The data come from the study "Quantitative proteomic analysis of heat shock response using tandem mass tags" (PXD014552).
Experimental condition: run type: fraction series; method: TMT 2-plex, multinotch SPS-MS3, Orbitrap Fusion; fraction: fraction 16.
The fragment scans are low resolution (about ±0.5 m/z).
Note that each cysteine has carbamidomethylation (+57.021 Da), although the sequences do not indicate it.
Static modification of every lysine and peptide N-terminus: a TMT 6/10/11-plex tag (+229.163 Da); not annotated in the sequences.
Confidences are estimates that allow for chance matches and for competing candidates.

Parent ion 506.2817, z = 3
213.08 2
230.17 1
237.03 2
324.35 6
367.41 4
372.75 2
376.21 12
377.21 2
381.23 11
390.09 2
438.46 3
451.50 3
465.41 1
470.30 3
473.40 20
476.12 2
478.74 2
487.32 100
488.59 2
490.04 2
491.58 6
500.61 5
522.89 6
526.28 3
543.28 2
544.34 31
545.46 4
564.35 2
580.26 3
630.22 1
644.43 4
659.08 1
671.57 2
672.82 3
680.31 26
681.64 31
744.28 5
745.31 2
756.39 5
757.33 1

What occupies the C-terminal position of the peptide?
Lysine, written K.

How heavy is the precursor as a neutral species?
1515.823 Da. Working: subtract the proton mass 1.00728 from the m/z, then multiply by 3.

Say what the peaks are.
376.21 y1+ +K; 473.40 y2+ +P; 544.34 y3+ +A; 756.39 y5+ +PD; 564.35 y8++ +TRN; 324.35 b3++ +CTR; 381.23 b4++ +N; 487.32 b6++ +PD; 522.89 b7++ +A; 526.28 y3-H2O+; 377.21 y1+ iso1; 545.46 y3+ iso1; 757.33 y5+ iso1

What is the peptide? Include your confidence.
CTRNPDAPK (high, 99%)

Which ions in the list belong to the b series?
b3, b4, b6 and b7.

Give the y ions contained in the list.
y1, y2, y3, y5 and y8.